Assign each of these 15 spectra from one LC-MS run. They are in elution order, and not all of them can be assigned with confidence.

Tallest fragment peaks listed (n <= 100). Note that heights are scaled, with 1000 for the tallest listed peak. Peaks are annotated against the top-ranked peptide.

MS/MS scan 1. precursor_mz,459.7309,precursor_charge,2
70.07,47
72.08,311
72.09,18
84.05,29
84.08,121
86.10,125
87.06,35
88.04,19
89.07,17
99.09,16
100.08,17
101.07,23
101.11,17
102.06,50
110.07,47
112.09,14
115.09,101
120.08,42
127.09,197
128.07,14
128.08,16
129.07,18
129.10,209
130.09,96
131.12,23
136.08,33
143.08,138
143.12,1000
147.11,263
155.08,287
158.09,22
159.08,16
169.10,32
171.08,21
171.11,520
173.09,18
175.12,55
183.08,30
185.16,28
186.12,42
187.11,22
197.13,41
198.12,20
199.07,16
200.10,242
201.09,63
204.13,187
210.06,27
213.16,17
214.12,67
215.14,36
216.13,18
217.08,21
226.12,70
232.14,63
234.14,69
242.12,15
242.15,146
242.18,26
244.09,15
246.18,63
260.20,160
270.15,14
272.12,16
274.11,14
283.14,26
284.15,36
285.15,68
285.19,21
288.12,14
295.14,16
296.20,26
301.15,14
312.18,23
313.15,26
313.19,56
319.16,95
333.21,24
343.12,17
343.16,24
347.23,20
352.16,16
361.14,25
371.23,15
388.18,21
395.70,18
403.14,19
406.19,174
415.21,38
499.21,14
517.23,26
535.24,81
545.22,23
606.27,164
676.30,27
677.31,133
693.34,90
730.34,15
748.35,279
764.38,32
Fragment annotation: y1 +K = 147.11, y2 +G = 204.13, y3 +D = 319.16, y4 +S = 406.19, y5 +E = 535.24, y6 +A = 606.27, y7 +A = 677.31, y8 +A = 748.35, b2 +AV = 171.11, b3 +A = 242.15, b4 +A = 313.19, y1-H2O = 129.10, y1-NH3 = 130.09, y2-H2O = 186.12, y2-NH3 = 187.11, y3-H2O = 301.15, y4-H2O = 388.18, y5-H2O = 517.23, y8-H2O = 730.34, y9-H2O 2+ = 415.21, a2 = 143.12, a4 = 285.19, int AA-CO = 115.09, int AA = 143.08, int AE-CO = 173.09, int AE-H2O = 183.08, int ES-H2O = 199.07, int AE = 201.09, int AAA = 214.12, int ES = 217.08, int AAE = 272.12, int AES = 288.12, int AAAE = 343.16, int AESD = 403.14, imm V = 72.08, imm E-H2O = 84.05, imm K-NH3 = 84.08, imm D = 88.04, imm K = 101.11, imm E = 102.06
Proposed peptide: AVAAAESDGK
Estimated probability: 99%
Alternatives: none in contention

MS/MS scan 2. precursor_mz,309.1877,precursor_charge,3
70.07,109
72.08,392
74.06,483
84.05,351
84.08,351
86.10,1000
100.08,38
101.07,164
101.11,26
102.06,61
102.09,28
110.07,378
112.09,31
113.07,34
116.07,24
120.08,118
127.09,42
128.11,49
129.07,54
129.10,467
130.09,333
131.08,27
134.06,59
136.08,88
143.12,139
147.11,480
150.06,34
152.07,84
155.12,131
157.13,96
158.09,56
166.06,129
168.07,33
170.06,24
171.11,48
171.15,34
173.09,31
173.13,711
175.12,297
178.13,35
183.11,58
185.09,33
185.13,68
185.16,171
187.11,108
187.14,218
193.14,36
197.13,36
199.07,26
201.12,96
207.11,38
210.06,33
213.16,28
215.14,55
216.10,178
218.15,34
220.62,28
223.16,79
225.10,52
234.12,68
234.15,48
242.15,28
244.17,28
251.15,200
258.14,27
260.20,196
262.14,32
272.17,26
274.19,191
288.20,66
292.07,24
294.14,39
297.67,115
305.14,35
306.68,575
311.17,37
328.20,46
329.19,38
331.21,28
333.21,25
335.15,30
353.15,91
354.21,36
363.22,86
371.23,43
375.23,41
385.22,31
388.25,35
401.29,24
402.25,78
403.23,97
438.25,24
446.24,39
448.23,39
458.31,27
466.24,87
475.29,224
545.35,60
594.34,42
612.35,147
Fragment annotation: y1 +K = 147.11, y1 2+ = 74.06, y2 +L = 260.20, y3 +Q = 388.25, y4 +S = 475.29, y5 +H = 612.35, y5 2+ = 306.68, y6 2+ +L = 363.22, b2 +TV = 201.12, y1-H2O = 129.10, y1-NH3 = 130.09, y3-NH3 = 371.23, y5-H2O = 594.34, y5-H2O 2+ = 297.67, y6-H2O 2+ = 354.21, b2-H2O = 183.11, a2 = 173.13, int VL-CO = 185.16, int VL = 213.16, int SQ = 216.10, int LH-CO = 223.16, int HS = 225.10, int QL = 242.15, int LH = 251.15, int HSQ-H2O = 335.15, int HSQ = 353.15, int LHSQ = 466.24, imm V = 72.08, imm Q-NH3 = 84.05, imm K-NH3 = 84.08, imm L/I = 86.10, imm Q = 101.07, imm K = 101.11, imm H = 110.07
Proposed peptide: TVLHSQLK
Estimated probability: 99%
Alternatives: none in contention

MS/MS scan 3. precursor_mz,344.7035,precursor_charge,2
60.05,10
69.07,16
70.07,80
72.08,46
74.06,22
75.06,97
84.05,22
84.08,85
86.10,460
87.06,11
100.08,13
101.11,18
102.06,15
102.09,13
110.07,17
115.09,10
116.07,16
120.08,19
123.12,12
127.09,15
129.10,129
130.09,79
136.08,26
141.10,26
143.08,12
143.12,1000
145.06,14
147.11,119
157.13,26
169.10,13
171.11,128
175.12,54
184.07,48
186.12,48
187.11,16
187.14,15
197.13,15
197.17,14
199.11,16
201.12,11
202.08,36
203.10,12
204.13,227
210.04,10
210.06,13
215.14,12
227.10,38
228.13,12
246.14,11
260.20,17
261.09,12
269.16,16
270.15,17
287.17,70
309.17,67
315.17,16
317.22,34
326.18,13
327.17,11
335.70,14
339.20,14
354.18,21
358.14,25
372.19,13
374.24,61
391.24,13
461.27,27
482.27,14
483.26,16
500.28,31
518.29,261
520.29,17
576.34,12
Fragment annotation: y1 +K = 147.11, y2 +G = 204.13, y3 +L = 317.22, y5 +SN = 518.29, b2 +LG = 171.11, b4 +SN = 372.19, y1-H2O = 129.10, y1-NH3 = 130.09, y2-H2O = 186.12, y2-NH3 = 187.11, y5-H2O = 500.28, b4-H2O = 354.18, a2 = 143.12, parent-H2O 2+ = 335.70, int GS = 145.06, int SN-H2O = 184.07, int SN = 202.08, int NL = 228.13, int SNL = 315.17, imm S = 60.05, imm K-NH3 = 84.08, imm L/I = 86.10, imm N = 87.06, imm K = 101.11
Proposed peptide: LGSNLGK
Estimated probability: 60%
Alternatives: none in contention

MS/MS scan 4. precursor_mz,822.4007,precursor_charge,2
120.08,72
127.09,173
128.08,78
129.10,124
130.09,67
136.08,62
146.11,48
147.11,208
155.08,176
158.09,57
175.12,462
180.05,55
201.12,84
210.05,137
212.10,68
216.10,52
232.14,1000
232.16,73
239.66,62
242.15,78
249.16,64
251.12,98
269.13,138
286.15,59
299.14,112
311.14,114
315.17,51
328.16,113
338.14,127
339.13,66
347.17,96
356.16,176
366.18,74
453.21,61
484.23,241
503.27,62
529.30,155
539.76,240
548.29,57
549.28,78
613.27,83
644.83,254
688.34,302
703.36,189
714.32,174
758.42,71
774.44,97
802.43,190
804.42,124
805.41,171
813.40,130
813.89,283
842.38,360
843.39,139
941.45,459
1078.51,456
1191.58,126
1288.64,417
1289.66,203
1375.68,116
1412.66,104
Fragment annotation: y1 +R = 175.12, y2 +G = 232.14, y3 +D = 347.17, y4 +H = 484.23, y5 +E = 613.27, y6 +T = 714.32, y7 +Q = 842.38, y8 +V = 941.45, y9 +H = 1078.51, y9 2+ = 539.76, y10 +I = 1191.58, y11 +P = 1288.64, y11 2+ = 644.83, y12 +S = 1375.68, y12 2+ = 688.34, b2 +GP = 155.08, b3 +N = 269.13, b4 +S = 356.16, b5 +P = 453.21, b7 +IH = 703.36, b8 +V = 802.43, b13 = 1412.66, y1-NH3 = 158.09, b3-H2O = 251.12, b4-H2O = 338.14, b4-NH3 = 339.13, b6-H2O = 548.29, b6-NH3 = 549.28, a2 = 127.09, a4 = 328.16, parent-H2O 2+ = 813.40, parent-NH3 2+ = 813.89, int PN = 212.10, int PNS = 299.14
Proposed peptide: GPNSPIHVQTEHDGR
Estimated probability: 99%
Alternatives: none in contention

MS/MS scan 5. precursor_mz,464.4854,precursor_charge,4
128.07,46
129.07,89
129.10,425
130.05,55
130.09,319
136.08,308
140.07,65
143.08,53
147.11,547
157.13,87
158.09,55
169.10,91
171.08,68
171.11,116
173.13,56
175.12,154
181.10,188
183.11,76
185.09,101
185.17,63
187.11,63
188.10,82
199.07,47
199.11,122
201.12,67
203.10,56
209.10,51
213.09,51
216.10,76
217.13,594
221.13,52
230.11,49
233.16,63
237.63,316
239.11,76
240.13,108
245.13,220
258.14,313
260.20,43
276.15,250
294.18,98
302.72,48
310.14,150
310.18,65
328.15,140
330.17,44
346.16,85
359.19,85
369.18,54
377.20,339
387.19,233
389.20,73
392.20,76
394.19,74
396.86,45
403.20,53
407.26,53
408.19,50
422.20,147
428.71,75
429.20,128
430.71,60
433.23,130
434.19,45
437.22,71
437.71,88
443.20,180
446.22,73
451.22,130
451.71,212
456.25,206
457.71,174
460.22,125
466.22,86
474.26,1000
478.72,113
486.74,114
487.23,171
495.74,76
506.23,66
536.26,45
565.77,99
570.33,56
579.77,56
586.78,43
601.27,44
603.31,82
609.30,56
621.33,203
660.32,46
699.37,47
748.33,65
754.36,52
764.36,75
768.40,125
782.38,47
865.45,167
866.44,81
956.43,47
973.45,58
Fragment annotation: y1 +K = 147.11, y2 +E = 276.15, y3 +T = 377.20, y4 +P = 474.26, y4 2+ = 237.63, y5 +F = 621.33, y6 +F = 768.40, y7 +P = 865.45, y7 2+ = 433.23, b2 +NT = 216.10, b7 = 782.38, b8 2+ +H = 460.22, b9 2+ +A = 495.74, y1-H2O = 129.10, y1-NH3 = 130.09, y2-H2O = 258.14, y3-H2O = 359.19, y4-H2O = 456.25, y5-H2O = 603.31, b2-NH3 = 199.07, b7-H2O = 764.36, b8-H2O 2+ = 451.22, b8-NH3 2+ = 451.71, b9-NH3 = 973.45, b9-H2O 2+ = 486.74, b9-NH3 2+ = 487.23, b11-NH3 2+ = 609.30, a2 = 188.10, int AP = 169.10, int PT-CO = 171.11, int TV-CO = 173.13, int PT-H2O = 181.10, int TV-H2O = 183.11, int PT = 199.11, int TV = 201.12, int HA = 209.10, int PF-CO = 217.13, int TQ = 230.11, int TH = 239.11, int PF = 245.13, int PTE-H2O = 310.14, int PTE = 328.15, int PFF = 392.20
Proposed peptide: NTQTHTVHAPFFPTEK
Estimated probability: 99%
Alternatives: none in contention

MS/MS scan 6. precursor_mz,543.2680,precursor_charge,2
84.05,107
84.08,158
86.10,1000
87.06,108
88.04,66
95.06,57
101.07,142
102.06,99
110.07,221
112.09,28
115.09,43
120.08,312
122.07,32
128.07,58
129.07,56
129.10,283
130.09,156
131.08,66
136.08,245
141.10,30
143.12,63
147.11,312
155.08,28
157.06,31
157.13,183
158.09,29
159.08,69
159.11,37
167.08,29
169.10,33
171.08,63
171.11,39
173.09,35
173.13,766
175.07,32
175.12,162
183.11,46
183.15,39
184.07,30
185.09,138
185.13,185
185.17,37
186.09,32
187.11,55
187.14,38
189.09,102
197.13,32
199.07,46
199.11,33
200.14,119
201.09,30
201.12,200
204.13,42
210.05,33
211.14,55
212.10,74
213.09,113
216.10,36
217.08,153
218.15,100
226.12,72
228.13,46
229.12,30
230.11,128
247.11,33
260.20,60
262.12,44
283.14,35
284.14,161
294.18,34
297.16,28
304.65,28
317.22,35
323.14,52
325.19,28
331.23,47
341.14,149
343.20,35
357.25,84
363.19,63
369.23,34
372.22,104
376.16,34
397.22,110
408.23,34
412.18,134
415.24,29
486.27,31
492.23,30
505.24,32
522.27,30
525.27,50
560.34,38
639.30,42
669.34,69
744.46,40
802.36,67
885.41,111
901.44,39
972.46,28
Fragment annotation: y1 +K = 147.11, y2 +F = 294.18, y3 +N = 408.23, y4 +N = 522.27, y5 +F = 669.34, y7 +SE = 885.41, b2 +SL = 201.12, y1-H2O = 129.10, y1-NH3 = 130.09, y4-NH3 = 505.24, b2-H2O = 183.11, a2 = 173.13, int FNN = 376.16, imm E-H2O = 84.05, imm K-NH3 = 84.08, imm L/I = 86.10, imm N = 87.06, imm E = 102.06, imm F = 120.08
Proposed peptide: SLSEFNNFK
Estimated probability: 99%
Alternatives: none in contention

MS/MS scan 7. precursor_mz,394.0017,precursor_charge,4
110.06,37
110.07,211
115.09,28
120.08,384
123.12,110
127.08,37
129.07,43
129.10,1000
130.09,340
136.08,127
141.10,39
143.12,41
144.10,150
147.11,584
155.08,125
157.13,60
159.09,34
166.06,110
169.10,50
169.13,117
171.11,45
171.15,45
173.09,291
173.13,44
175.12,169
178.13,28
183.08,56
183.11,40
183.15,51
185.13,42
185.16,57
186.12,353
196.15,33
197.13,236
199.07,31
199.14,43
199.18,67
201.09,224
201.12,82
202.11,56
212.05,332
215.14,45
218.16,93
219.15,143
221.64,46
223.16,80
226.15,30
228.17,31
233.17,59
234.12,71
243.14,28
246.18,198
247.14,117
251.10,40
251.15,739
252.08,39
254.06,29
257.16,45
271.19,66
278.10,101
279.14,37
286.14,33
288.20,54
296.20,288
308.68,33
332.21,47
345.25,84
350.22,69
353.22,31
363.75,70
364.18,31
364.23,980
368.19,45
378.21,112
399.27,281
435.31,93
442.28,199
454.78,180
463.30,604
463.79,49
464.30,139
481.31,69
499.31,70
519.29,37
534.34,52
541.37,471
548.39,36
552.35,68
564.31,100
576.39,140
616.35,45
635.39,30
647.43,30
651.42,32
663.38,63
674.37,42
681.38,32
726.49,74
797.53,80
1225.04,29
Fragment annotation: y1 +K = 147.11, y2 +V = 246.18, y3 +V = 345.25, y3 2+ = 173.13, y5 +PV = 541.37, y5 2+ = 271.19, y7 +GK = 726.49, y7 2+ = 363.75, y8 +A = 797.53, y8 2+ = 399.27, y9 2+ +E = 463.79, y10 2+ +A = 499.31, b2 +IH = 251.15, b3 +L = 364.23, b4 +V = 463.30, b5 +I = 576.39, b6 +A = 647.43, y1-H2O = 129.10, y1-NH3 = 130.09, y2-H2O = 228.17, y9-H2O 2+ = 454.78, a2 = 223.16, a4 = 435.31, a5 = 548.39, int AG = 129.07, int IA-CO = 157.13, int PV-CO = 169.13, int VV-CO = 171.15, int AE-CO = 173.09, int AE-H2O = 183.08, int IA = 185.13, int GK = 186.12, int PV = 197.13, int VV = 199.14, int AE = 201.09, int KP = 226.15, int AGK = 257.16, int PVV = 296.20, int HLV = 350.22, imm H = 110.07
Proposed peptide: IHLVIAEAGKPVVVK
Estimated probability: 99%
Alternatives: none in contention

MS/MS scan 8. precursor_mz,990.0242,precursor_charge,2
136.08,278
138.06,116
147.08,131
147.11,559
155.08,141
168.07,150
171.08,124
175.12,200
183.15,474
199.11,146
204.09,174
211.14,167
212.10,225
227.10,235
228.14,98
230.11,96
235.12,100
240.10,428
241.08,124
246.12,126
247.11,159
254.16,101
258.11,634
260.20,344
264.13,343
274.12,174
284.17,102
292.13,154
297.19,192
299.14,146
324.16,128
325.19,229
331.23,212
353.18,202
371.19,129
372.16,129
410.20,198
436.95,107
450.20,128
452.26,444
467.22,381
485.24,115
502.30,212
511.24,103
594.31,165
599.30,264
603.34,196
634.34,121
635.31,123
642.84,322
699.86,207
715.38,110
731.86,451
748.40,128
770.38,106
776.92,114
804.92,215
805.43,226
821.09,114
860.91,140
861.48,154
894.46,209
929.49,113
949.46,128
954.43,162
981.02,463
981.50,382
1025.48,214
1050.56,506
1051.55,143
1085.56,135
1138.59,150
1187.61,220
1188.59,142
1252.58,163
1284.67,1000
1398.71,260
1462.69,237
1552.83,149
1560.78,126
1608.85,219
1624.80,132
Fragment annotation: y1 +K = 147.11, y2 +L = 260.20, y3 +A = 331.23, y5 +GN = 502.30, y6 +T = 603.34, y8 +YQ = 894.46, y10 +GV = 1050.56, y11 +H = 1187.61, y11 2+ = 594.31, y12 +P = 1284.67, y12 2+ = 642.84, y16 = 1608.85, y16 2+ = 804.92, y17 2+ +L = 861.48, b2 +EQ = 258.11, b3 +L = 371.19, b5 +GG = 485.24, b9 = 929.49, b11 +GV = 1085.56, b2-H2O = 240.10, b2-NH3 = 241.08, b3-H2O = 353.18, b4-H2O = 410.20, b5-H2O = 467.22, a2 = 230.11, parent-H2O 2+ = 981.02, parent-NH3 2+ = 981.50, int GP = 155.08, int PL-CO = 183.15, int PL = 211.14, int GGP = 212.10, int LGG = 228.14, int PH = 235.12, int YQ-CO = 264.13, int YQ = 292.13, int LGGP = 325.19, int YQTG = 450.20, imm Y = 136.08
Proposed peptide: EQLGGPLPHGVYQTGNALK
Estimated probability: 99%
Alternatives: none in contention

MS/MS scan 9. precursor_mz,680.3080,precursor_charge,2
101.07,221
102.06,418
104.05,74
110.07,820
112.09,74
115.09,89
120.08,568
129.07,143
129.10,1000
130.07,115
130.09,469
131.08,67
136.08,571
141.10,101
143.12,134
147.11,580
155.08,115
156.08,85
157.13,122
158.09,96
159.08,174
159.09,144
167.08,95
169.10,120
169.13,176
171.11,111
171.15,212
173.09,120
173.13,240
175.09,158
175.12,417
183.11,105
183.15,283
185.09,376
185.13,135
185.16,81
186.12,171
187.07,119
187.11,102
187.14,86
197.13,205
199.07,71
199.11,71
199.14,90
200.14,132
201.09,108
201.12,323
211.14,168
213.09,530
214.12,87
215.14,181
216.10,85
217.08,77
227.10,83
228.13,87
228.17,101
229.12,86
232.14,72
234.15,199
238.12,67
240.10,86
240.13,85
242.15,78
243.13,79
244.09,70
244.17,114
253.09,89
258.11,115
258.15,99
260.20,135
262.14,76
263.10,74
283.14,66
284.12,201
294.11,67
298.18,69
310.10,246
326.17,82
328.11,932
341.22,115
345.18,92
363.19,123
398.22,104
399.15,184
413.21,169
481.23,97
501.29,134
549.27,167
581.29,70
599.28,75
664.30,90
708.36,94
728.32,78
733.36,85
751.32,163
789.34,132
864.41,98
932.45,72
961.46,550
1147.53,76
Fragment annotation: y1 +K = 147.11, y2 +S = 234.15, y3 +E = 363.19, y4 +W = 549.27, y5 +D = 664.30, y6 +S = 751.32, y7 +L = 864.41, y8 +P = 961.46, y8 2+ = 481.23, y10 +DA = 1147.53, b2 +DP = 213.09, b3 +D = 328.11, b4 +A = 399.15, y1-H2O = 129.10, y1-NH3 = 130.09, y3-H2O = 345.18, b3-H2O = 310.10, a2 = 185.09, int PDA = 284.12, int PLS = 298.18, int PLSDW = 599.28, int PLSDWE = 728.32, imm E = 102.06, imm W = 159.09
Proposed peptide: DPDAPLSDWESK
Estimated probability: 99%
Alternatives: none in contention

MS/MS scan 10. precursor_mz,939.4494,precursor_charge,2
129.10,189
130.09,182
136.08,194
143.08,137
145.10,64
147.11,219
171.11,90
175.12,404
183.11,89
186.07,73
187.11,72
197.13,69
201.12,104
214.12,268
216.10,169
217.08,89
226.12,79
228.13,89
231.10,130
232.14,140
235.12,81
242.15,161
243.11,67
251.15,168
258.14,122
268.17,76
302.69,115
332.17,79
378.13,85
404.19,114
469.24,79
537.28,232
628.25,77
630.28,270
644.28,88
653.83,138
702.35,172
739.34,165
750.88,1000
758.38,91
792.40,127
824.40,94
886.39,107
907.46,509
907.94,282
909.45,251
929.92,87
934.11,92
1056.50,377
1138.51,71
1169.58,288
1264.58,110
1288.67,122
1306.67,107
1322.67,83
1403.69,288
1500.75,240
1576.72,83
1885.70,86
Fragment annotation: y1 +R = 175.12, y4 +QAY = 537.28, y6 +SD = 739.34, y8 +AV = 909.45, y9 +F = 1056.50, y10 +L = 1169.58, y11 +H = 1306.67, y11 2+ = 653.83, y12 +P = 1403.69, y12 2+ = 702.35, y13 +P = 1500.75, y13 2+ = 750.88, y14 2+ +M(+15.99) = 824.40, b2 +TE = 231.10, b3 +M(+15.99) = 378.13, y14-CH4SO 2+ = 792.40, b7-CH4SO = 758.38, int AV = 171.11, int VS = 187.11, int PH = 235.12, int HL = 251.15, int AVS = 258.14, imm Y = 136.08
Proposed peptide: TEM(+15.99)PPHLFAVSDQAYR
Estimated probability: 99%
Alternatives: none in contention

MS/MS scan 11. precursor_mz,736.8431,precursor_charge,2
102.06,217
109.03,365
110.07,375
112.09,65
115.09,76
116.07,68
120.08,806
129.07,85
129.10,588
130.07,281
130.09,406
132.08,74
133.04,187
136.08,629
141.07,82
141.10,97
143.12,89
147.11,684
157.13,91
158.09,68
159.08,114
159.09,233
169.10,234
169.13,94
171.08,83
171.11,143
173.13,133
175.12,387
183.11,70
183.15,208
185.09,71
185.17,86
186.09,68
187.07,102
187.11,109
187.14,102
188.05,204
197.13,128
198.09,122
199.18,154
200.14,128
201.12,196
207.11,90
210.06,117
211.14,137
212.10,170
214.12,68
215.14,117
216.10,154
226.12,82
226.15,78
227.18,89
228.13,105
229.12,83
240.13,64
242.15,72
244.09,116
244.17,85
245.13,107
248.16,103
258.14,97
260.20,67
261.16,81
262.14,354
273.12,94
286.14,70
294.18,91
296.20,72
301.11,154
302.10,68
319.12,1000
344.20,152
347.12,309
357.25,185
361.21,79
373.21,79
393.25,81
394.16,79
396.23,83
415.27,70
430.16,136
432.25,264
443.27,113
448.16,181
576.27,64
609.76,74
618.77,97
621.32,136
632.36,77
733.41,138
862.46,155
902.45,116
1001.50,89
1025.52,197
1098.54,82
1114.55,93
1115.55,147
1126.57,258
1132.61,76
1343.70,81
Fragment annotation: y1 +K = 147.11, y2 +D = 262.14, y3 +V = 361.21, y4 +A = 432.25, y6 +SI = 632.36, y7 +T = 733.41, y8 +E = 862.46, y9 +Y = 1025.52, y10 +T = 1126.57, b2 +C(+57.02)W = 347.12, b3 +T = 448.16, y1-H2O = 129.10, y1-NH3 = 130.09, b3-H2O = 430.16, a1 = 133.04, a2 = 319.12, int AVD = 286.14, int TSIA = 373.21, int TYE = 394.16, imm E = 102.06, imm Y = 136.08, imm W = 159.09
Proposed peptide: C(+57.02)WTYETSIAVDK
Estimated probability: 99%
Alternatives: none in contention

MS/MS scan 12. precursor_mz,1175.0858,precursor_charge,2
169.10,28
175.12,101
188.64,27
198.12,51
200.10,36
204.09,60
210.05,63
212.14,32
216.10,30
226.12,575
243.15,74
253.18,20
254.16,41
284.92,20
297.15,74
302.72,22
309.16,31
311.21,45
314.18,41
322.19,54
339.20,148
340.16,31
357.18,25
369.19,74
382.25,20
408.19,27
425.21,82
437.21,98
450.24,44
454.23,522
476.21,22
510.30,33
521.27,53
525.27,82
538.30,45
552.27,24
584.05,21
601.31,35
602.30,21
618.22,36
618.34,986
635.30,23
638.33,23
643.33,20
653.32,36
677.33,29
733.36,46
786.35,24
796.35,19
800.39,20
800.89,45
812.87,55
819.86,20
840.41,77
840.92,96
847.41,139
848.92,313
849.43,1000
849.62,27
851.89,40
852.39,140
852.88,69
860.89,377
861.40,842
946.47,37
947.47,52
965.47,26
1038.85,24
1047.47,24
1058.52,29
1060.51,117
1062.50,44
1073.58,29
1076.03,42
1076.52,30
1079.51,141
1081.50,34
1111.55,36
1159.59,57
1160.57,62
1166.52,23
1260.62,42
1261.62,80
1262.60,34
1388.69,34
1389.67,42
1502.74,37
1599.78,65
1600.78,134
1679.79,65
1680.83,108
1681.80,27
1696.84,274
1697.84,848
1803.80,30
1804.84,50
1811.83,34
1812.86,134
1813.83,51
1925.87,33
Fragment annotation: y1 +R = 175.12, y2 +F = 322.19, y3 +Q = 450.24, y4 +A = 521.27, y5 +P = 618.34, y6 +D = 733.36, y7 +N = 847.41, y8 +V = 946.47, y9 +N = 1060.51, y10 +V = 1159.59, y11 +T = 1260.62, y12 +Q = 1388.69, y14 +PN = 1599.78, y14 2+ = 800.39, y15 +P = 1696.84, y15 2+ = 848.92, b3 +GAA = 200.10, b4 +P = 297.15, b5 +Q = 425.21, b6 +I = 538.30, b7 +D = 653.32, b15 = 1502.74, y5-NH3 = 601.31, y15-NH3 = 1679.79, y15-NH3 2+ = 840.41, b5-NH3 = 408.19, b7-H2O = 635.30, b18-NH3 = 1811.83, a6 = 510.30, int PPN = 309.16, int PQI = 339.20, int PNQ = 340.16, int QID = 357.18, int PPNQ = 437.21, int PQID = 454.23, y15-NH3 2+ iso1 = 840.92
Proposed peptide: GAAPQIDPPNQTVNVNDPAQFR
Estimated probability: 99%
Alternatives: none in contention

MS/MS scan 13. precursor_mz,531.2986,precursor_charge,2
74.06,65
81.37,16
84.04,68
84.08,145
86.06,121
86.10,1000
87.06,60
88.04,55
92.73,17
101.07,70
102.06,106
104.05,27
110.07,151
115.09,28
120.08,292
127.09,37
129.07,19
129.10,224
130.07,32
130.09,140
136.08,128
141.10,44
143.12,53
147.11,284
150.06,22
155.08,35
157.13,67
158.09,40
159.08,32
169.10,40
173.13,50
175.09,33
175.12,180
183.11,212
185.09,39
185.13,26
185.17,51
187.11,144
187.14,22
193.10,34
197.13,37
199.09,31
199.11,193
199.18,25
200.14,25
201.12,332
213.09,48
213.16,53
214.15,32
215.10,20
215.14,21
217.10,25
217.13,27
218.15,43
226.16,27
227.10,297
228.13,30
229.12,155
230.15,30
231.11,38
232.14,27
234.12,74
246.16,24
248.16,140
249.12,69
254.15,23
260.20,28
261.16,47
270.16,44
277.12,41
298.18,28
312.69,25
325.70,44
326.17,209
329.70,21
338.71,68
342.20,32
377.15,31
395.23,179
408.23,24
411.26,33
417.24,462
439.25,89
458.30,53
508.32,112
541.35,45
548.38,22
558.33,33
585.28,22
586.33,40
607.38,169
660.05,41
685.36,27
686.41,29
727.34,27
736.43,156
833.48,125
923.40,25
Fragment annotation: y1 +K = 147.11, y2 +T = 248.16, y3 +F = 395.23, y4 +I = 508.32, y5 +V = 607.38, y6 +E = 736.43, y7 +P = 833.48, y7 2+ = 417.24, b2 +LD = 229.12, b3 +P = 326.17, y1-H2O = 129.10, y1-NH3 = 130.09, y2-H2O = 230.15, y7-H2O 2+ = 408.23, a2 = 201.12, a3 = 298.18, int DP-CO = 185.09, int VI-CO = 185.17, int PE-CO = 199.11, int DP = 213.09, int VI = 213.16, int PE = 227.10, int FT-H2O = 231.11, int FT = 249.12, int IF = 261.16, int EVI = 342.20, int PEVIF = 586.33, imm T = 74.06, imm E-H2O = 84.04, imm K-NH3 = 84.08, imm L/I = 86.10, imm D = 88.04, imm E = 102.06, imm F = 120.08
Proposed peptide: LDPEVIFTK
Estimated probability: 99%
Alternatives: none in contention

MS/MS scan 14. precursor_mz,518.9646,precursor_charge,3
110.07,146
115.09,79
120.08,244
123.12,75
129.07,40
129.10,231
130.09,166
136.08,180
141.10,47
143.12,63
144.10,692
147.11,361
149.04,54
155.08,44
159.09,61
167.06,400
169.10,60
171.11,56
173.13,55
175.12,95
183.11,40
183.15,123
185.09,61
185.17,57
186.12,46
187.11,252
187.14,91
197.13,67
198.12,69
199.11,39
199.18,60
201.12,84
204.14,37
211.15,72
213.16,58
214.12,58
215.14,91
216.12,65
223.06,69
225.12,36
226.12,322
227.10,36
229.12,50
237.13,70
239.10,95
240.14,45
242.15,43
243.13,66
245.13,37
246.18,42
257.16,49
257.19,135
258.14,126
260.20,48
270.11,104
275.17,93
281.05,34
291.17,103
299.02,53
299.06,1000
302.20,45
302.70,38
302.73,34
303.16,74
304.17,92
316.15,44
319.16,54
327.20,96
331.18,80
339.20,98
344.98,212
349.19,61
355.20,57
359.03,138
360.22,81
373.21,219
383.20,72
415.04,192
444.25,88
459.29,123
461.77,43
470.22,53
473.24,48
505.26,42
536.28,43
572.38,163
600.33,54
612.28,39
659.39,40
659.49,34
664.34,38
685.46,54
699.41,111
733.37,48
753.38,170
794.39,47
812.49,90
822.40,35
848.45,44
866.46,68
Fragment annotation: y1 +K = 147.11, y2 +V = 246.18, y3 +N = 360.22, y4 +V = 459.29, y5 +I = 572.38, y6 +L = 685.46, b2 +IG = 171.11, b4 +PS = 355.20, y1-H2O = 129.10, y1-NH3 = 130.09, a2 = 143.12, a4 = 327.20
Proposed peptide: IGPSGLDETLIVNVK
Estimated probability: 90%
Alternatives: none in contention

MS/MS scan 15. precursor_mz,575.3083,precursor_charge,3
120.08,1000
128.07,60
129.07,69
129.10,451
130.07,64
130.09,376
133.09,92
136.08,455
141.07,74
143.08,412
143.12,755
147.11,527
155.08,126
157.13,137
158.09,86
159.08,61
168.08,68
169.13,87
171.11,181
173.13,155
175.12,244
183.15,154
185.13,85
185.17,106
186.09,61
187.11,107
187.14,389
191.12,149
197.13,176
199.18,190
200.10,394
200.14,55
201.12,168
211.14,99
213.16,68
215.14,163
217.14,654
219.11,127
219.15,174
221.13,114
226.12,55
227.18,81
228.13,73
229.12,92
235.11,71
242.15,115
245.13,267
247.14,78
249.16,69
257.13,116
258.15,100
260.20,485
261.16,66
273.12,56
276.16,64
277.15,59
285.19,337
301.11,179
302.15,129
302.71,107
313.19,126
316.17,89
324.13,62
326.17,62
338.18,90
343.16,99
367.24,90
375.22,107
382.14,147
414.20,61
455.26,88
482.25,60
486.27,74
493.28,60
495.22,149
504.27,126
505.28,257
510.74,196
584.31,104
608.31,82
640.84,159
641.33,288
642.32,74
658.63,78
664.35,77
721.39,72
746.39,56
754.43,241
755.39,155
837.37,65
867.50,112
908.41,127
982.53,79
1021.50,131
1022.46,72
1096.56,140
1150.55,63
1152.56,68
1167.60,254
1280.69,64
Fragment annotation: y1 +K = 147.11, y2 +L = 260.20, y3 +D = 375.22, y4 +E = 504.27, y5 +H = 641.33, y7 +LI = 867.50, y8 +D = 982.53, y9 +N = 1096.56, y10 +A = 1167.60, y10 2+ = 584.31, y11 +L = 1280.69, y11 2+ = 640.84, b2 +AA = 143.08, b3 +G = 200.10, b4 +I = 313.19, y1-H2O = 129.10, y1-NH3 = 130.09, a4 = 285.19, int AGI = 242.15, int AND = 301.11, int GIM = 302.15, int MLA = 316.17, int NDL = 343.16, int HED = 382.14, int LAND = 414.20, int LIHE = 493.28, int IHED = 495.22
Proposed peptide: AAGIMLANDLIHEDLK
Estimated probability: 99%
Alternatives: none in contention

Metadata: Species listed for the study: Caenorhabditis elegans and Homo sapiens. The digestion used trypsin. The mass spectrometer used was Q Exactive HF, with HCD as the fragmentation method.